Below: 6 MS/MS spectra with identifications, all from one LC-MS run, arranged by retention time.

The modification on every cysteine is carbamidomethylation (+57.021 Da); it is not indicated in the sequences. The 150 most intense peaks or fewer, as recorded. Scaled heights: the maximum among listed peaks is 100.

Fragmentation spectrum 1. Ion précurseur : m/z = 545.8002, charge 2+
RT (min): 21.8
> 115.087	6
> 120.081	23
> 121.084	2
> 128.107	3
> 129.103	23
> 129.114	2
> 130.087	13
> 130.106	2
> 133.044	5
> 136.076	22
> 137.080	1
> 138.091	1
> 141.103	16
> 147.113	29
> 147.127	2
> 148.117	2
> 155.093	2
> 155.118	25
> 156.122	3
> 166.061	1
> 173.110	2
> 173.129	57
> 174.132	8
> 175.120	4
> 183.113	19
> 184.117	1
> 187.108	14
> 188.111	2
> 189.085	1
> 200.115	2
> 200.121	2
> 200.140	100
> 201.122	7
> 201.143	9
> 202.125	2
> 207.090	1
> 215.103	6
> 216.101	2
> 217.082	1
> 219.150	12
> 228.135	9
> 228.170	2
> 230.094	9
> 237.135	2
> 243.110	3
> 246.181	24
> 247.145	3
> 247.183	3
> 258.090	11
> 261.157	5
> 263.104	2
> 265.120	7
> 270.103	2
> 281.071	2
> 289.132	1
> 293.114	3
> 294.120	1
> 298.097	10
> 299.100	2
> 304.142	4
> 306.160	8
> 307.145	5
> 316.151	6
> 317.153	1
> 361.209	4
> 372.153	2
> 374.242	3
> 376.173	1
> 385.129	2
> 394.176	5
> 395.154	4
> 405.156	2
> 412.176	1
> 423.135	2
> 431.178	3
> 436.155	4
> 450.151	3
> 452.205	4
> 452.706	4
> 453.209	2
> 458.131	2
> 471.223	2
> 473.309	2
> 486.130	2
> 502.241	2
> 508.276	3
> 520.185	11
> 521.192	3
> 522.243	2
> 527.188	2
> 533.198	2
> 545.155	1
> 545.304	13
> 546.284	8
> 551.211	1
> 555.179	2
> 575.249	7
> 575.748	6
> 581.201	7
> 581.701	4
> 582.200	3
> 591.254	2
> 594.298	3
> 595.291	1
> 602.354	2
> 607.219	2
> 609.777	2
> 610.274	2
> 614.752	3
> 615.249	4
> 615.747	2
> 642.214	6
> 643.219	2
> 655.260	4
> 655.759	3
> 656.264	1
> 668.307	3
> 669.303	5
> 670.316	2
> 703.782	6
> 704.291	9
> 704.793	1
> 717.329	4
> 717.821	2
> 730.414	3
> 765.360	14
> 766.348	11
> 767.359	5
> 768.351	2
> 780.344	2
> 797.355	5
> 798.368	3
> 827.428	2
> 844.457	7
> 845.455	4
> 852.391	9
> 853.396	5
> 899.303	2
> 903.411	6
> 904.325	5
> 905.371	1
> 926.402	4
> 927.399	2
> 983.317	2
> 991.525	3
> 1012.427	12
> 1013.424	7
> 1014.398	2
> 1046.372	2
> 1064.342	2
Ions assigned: 147.11 (y1 +K), 261.16 (y2 +N), 374.24 (y3 +L), 473.31 (y4 +V), 602.35 (y5 +E), 730.41 (y6 +Q), 844.46 (y7 +N), 991.53 (y8 +F), 247.15 (b2 +VF), 129.10 (y1-H2O), 130.09 (y1-NH3), 827.43 (y7-NH3), 219.15 (a2), 120.08 (F immonium), 121.08 (F immonium isotope), 130.11 (y1-H2O isotope), 148.12 (y1 isotope), 845.46 (y7 isotope)
Ranked matches: {"VFNQEVLNK": 0.90}
PTMs: none; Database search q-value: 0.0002; Measured neutral mass: 1089.586 Da
Probably mixed in: NIPCHCSPCFDVK, 3+, precursor 545.24. Ions: 228.14 (b2), 246.18 (y2), 361.21 (y3), 508.28 (y4), 668.31 (y5), 765.36 (y6), 852.39 (y7), 1012.43 (y8)

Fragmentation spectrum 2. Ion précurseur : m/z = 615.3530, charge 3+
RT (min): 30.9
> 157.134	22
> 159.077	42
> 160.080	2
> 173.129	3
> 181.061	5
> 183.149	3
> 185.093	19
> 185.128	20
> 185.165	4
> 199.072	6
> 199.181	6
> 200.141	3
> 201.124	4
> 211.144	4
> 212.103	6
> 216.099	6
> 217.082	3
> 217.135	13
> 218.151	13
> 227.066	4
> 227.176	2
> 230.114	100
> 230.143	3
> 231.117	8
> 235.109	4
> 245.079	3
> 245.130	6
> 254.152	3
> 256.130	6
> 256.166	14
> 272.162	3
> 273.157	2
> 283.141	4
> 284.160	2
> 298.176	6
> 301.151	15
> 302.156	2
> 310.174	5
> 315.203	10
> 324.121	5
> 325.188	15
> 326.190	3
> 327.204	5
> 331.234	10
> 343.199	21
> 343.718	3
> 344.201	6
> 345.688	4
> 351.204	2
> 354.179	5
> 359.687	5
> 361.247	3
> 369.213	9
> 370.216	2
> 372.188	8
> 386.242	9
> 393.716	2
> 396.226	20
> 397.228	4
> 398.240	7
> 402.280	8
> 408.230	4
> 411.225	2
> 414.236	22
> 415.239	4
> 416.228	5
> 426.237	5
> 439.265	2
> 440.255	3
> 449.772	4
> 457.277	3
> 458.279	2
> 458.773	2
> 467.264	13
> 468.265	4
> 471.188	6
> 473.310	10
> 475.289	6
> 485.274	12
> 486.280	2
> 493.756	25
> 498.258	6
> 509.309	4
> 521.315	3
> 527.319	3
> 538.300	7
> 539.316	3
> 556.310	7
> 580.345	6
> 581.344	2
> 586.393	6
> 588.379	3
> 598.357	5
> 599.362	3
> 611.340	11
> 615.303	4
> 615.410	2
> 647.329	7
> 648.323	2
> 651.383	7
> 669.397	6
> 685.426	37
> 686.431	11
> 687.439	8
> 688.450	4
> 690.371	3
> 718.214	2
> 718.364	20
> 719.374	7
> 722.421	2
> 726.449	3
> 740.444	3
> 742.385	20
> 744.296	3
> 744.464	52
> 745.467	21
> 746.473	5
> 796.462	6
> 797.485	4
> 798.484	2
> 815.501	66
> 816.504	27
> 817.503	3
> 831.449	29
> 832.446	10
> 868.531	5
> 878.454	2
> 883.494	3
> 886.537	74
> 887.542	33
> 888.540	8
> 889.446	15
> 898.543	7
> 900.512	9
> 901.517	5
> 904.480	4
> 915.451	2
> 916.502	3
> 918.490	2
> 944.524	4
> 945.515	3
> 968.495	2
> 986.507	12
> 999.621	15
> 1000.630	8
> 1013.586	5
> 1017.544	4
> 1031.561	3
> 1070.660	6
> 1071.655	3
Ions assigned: 361.25 (y3 +TIK), 475.29 (y4 +N), 588.38 (y5 +I), 685.43 (y6 +P), 900.51 (y8 +SQ), 647.33 (b7), 718.36 (b8 +A), 359.69 (b8++), 831.45 (b9 +I), 416.23 (b9++), 944.52 (b10 +L), 1031.56 (b11 +S), 457.28 (y4-H2O), 796.46 (y7-NH3), 398.24 (y7-H2O++), 883.49 (y8-NH3), 690.37 (a8), 686.43 (y6 isotope), 687.44 (y6 2nd isotope), 719.37 (b8 isotope), 832.45 (b9 isotope), 901.52 (y8 isotope)
Ranked matches: {"GGGPQHLAILSQPINTIK": 0.90}
PTMs: none; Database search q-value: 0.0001; Measured neutral mass: 1843.037 Da
Probably mixed in: EDPFMLSTYK, 2+, precursor 615.79. Ions: 245.08 (b2), 310.17 (y2), 411.23 (y3), 498.26 (y4), 611.34 (y5), 742.39 (y6), 889.45 (y7), 986.51 (y8)

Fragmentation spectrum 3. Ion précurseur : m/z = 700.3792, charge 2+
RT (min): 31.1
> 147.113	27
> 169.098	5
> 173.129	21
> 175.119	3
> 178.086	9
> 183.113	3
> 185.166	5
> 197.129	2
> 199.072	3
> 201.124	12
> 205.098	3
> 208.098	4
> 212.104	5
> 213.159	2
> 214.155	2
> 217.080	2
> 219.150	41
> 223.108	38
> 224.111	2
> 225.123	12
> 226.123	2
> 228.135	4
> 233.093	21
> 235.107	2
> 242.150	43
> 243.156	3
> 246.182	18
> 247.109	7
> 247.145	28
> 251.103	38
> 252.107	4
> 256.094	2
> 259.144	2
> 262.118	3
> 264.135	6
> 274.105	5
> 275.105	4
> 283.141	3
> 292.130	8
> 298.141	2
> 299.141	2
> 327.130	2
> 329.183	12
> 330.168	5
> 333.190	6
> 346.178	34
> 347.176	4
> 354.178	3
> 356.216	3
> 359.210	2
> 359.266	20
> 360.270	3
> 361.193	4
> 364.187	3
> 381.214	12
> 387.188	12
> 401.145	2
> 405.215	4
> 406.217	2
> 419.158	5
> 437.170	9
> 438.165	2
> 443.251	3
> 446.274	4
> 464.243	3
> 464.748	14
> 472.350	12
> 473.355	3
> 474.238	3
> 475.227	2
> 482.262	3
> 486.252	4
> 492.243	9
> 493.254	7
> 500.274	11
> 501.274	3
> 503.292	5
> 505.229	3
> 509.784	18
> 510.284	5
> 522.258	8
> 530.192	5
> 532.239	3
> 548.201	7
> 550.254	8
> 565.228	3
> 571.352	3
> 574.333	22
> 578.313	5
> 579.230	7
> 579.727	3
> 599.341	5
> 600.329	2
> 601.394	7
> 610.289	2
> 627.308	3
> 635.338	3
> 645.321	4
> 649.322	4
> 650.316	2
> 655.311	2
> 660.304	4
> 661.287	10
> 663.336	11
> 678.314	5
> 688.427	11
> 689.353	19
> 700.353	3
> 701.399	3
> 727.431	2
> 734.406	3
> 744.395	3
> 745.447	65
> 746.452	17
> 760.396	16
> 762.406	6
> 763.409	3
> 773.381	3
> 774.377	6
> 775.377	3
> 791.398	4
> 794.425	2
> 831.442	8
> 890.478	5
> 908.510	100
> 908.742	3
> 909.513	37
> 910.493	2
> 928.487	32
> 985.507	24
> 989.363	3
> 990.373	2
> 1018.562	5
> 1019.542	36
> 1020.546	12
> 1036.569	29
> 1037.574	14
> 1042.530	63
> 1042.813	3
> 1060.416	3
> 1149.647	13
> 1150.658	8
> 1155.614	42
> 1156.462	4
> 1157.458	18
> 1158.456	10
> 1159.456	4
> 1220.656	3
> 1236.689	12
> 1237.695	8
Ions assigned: 147.11 (y1 +K), 246.18 (y2 +V), 359.27 (y3 +L), 472.35 (y4 +I), 601.39 (y5 +E), 688.43 (y6 +S), 745.45 (y7 +G), 908.51 (y8 +Y), 1036.57 (y9 +Q), 1149.65 (y10 +L), 1236.69 (y11 +S), 251.10 (b2 +YS), 364.19 (b3 +L), 492.24 (b4 +Q), 655.31 (b5 +Y), 727.43 (y7-H2O), 1018.56 (y9-H2O), 1019.54 (y9-NH3), 509.78 (y9-H2O++), 233.09 (b2-H2O), 346.18 (b3-H2O), 474.24 (b4-H2O), 223.11 (a2), 173.13 (int(SL-CO)), 183.11 (int(SL-H2O)), 185.17 (int(LV-CO)), 201.12 (int(SL)), 213.16 (int(LV)), 214.16 (int(LQ-CO)), 242.15 (int(LQ)), 256.09 (int(GSE-H2O)), 264.14 (int(QY-CO)), 274.11 (int(GSE)), 292.13 (int(QY)), 329.18 (int(SLQ)), 330.17 (int(SEI)), 356.22 (int(EIL)), 387.19 (int(GSEI)), 405.22 (int(LQY)), 437.17 (int(YGSE)), 443.25 (int(SEIL)), 224.11 (a2 isotope), 243.16 (int(LQ) isotope), 252.11 (b2 isotope), 360.27 (y3 isotope), 473.36 (y4 isotope), 510.28 (y9-H2O++ isotope), 746.45 (y7 isotope), 909.51 (y8 isotope), 1020.55 (y9-NH3 isotope), 1037.57 (y9 isotope), 1150.66 (y10 isotope), 1237.70 (y11 isotope)
Ranked matches: {"YSLQYGSEILVK": 0.99}
PTMs: none; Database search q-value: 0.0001; Measured neutral mass: 1398.744 Da

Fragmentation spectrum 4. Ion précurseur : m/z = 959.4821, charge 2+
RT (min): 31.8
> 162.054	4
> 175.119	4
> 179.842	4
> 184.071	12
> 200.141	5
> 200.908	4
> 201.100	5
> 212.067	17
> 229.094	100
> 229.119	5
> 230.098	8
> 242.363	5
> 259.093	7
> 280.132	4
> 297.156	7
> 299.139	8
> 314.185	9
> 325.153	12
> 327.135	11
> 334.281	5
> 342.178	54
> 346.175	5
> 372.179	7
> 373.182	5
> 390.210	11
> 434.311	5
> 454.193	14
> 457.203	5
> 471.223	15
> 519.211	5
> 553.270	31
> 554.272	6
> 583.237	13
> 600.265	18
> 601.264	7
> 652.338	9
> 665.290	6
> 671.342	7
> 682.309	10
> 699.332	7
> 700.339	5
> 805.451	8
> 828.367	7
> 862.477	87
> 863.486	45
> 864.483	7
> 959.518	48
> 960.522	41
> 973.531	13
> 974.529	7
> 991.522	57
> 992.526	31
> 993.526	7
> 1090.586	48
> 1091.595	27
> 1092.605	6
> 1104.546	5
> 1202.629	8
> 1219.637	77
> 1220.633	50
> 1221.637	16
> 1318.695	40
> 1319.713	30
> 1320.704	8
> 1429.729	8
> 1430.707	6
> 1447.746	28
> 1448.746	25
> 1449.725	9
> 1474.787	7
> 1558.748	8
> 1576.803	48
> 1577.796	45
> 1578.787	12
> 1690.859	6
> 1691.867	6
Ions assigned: 175.12 (y1 +R), 390.21 (y3 +NT), 553.27 (y4 +Y), 652.34 (y5 +V), 862.48 (y7 +PL), 991.52 (y8 +E), 1090.59 (y9 +V), 1219.64 (y10 +E), 1318.70 (y11 +V), 1447.75 (y12 +E), 1576.80 (y13 +E), 229.09 (b2 +NN), 342.18 (b3 +I), 471.22 (b4 +E), 600.27 (b5 +E), 699.33 (b6 +V), 828.37 (b7 +E), 1429.73 (y12-H2O), 1430.71 (y12-NH3), 212.07 (b2-NH3), 325.15 (b3-NH3), 454.19 (b4-NH3), 583.24 (b5-NH3), 682.31 (b6-NH3), 201.10 (a2), 314.19 (a3), 671.34 (a6), 229.12 (int(EV)), 259.09 (int(EE)), 372.18 (int(IEE)), 230.10 (b2 isotope), 554.27 (y4 isotope), 601.26 (b5 isotope), 700.34 (b6 isotope), 863.49 (y7 isotope), 864.48 (y7 2nd isotope), 992.53 (y8 isotope), 993.53 (y8 2nd isotope), 1091.60 (y9 isotope), 1092.61 (y9 2nd isotope), 1220.63 (y10 isotope), 1221.64 (y10 2nd isotope), 1448.75 (y12 isotope), 1577.80 (y13 isotope), 1578.79 (y13 2nd isotope)
Ranked matches: {"NNIEEVEVEPLVYNTR": 0.99}
PTMs: none; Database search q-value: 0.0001; Measured neutral mass: 1916.950 Da

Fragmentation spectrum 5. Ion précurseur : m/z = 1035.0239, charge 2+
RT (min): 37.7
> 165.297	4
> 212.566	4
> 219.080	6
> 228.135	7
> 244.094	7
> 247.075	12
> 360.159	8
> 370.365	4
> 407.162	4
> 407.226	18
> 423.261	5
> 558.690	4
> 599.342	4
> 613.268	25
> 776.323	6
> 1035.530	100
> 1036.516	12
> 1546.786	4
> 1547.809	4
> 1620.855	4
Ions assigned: 407.23 (y3 +PYK), 1546.79 (y13), 247.08 (b2 +DM), 360.16 (b3 +I), 219.08 (a2)
Ranked matches: {"DMIYTNDVEIIQNIPYK": 0.90}
PTMs: none; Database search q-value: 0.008; Measured neutral mass: 2068.033 Da

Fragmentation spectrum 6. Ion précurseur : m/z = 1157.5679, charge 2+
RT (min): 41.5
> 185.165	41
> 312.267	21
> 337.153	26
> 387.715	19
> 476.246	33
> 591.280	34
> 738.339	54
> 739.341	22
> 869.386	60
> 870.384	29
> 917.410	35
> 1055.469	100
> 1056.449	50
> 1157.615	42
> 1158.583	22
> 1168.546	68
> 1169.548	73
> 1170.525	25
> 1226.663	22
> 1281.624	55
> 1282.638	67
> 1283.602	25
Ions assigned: 476.25 (y4), 591.28 (y5 +D), 738.34 (y6 +F), 869.39 (y7 +M), 1055.47 (y8 +W), 1168.55 (y9 +I), 1281.62 (y10 +I), 917.41 (b9-NH3), 185.17 (a2), 739.34 (y6 isotope), 870.38 (y7 isotope), 1169.55 (y9 isotope), 1282.64 (y10 isotope)
Ranked matches: {"LVSGGYDNQVIIWMFDNNTK": 0.90}
PTMs: none; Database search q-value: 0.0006; Measured neutral mass: 2313.121 Da

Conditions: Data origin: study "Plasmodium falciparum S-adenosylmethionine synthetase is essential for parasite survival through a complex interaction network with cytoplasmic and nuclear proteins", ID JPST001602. Biotin labelling (50 µM); streptavidin bead enrichment; SP3 tryptic digestion; nanoLC on HSS-T3 C18 with a 40-min gradient; Orbitrap Exploris 480 positive-mode DDA Top10; label-free quantification in MaxQuant; three technical replicates. Recorded for this sample: organism: Plasmodium falciparum; strain: NF54; extract: streptavidin pull-down of biotinylated proteins; method: nanoLC-MS/MS Orbitrap Exploris 480 DDA positive mode. Digestion of the proteins employed trypsin. Fragmentation was done with HCD.